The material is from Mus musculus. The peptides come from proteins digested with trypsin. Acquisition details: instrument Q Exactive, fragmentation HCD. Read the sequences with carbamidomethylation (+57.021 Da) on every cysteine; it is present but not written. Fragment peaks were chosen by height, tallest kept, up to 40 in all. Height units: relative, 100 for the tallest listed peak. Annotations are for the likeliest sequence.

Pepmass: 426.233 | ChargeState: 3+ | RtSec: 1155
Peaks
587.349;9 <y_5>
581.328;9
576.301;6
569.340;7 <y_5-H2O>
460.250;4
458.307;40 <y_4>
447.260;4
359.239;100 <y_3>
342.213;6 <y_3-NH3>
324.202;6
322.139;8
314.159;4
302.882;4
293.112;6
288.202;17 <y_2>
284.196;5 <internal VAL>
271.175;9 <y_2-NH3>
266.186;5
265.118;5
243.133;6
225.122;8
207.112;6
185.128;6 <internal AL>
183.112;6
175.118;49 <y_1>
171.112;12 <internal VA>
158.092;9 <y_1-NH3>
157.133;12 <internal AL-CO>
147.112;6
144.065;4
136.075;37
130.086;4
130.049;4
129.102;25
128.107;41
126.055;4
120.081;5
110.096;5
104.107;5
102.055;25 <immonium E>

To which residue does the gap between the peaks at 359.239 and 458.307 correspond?
The spacing comes out at 99.068. That corresponds to valine (V), residue mass 99.068.

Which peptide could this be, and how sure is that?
{"M(ox)TREREVALR": 0.90}

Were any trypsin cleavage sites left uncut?
2, C-terminal to R3 and R5.

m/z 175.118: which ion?
The signal at m/z 175.118 is annotated y_1: the last residue (R), charge 1+.